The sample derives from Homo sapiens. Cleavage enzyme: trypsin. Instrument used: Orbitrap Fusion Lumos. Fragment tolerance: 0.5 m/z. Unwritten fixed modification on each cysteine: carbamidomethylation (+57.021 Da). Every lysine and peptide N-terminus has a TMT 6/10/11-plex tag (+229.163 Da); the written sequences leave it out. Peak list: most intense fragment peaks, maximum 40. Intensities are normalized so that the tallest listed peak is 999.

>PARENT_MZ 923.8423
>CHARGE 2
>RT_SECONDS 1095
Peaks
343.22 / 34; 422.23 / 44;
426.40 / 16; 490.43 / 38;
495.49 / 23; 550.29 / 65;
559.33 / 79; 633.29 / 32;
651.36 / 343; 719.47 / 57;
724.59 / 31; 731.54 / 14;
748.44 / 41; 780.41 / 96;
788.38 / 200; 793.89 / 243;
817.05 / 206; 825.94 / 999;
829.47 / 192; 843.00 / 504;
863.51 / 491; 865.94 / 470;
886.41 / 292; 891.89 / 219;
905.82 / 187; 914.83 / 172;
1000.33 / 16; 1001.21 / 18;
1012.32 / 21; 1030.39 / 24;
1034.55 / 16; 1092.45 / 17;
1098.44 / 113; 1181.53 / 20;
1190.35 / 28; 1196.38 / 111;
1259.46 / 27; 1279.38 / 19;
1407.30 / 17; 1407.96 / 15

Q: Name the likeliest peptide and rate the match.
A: IM[Oxidation]S[Phospho]CS[Phospho]PDTQCSR, 99%

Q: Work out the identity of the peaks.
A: 343.22: b1, 422.23: y3, 490.43: b2, 550.29: y4, 559.33: b3-H3PO4, 633.29: y5-H2O, 651.36: y5, 719.47: b4-H3PO4, 748.44: y6-H2O, 817.05: b4, 863.51: y7, 886.41: b5-H3PO4, 914.83: precursor-H2O²⁺, 1012.32: y8-H2O, 1030.39: y8, 1092.45: y9-H3PO4, 1098.44: b7-H3PO4, 1190.35: y9, 1196.38: b7, 1259.46: y10-H3PO4, 1279.38: b8-H2O